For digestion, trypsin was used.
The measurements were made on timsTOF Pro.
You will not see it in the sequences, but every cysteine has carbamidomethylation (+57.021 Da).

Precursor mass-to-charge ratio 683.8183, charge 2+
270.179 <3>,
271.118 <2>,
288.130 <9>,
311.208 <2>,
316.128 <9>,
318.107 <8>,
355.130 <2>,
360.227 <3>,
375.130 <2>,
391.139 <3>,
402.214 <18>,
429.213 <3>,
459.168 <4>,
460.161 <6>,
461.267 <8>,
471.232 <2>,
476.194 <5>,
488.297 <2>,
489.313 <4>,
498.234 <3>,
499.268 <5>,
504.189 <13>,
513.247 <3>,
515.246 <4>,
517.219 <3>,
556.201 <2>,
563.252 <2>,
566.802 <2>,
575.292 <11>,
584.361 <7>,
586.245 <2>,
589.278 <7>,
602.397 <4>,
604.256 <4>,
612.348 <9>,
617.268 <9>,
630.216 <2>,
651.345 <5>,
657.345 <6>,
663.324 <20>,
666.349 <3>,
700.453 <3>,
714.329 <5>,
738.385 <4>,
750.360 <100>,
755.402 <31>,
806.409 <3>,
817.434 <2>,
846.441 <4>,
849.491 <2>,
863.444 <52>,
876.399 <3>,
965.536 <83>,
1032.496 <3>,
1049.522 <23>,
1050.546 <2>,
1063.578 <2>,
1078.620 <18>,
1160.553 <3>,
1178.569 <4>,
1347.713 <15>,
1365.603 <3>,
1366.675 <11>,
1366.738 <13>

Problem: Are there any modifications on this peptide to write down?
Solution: None to report.

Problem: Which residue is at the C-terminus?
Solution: Lysine (K)

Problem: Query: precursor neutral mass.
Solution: First m/z − 1.00728, then × 2: 1365.622 Da.

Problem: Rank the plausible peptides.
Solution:
* GMEWISSDTNVK (high, 99%)

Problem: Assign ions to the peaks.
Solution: y(3)+ (360.227) | y(4)+ (461.267) | y(6)+ (663.324) | y(7)+ (750.360) | y(8)+ (863.444) | y(9)+ (1049.522) | y(10)+ (1178.569) | b(3)+ (318.107) | b(4)+ (504.189) | b(5)+ (617.268) | y(9)-NH3+ (1032.496) | y(10)-H2O+ (1160.553) | a(4)+ (476.194) | a(5)+ (589.278) | internal-EW (316.128) | internal-EWI (429.213)
Likely also present: CKLPLPPLEGSR (2+, m/z 683.88): b(3)+ (402.214) | b(4)+ (499.268) | b(5)+ (612.348) | y(7)+ (755.402) | y(9)+ (965.536) | y(10)+ (1078.620)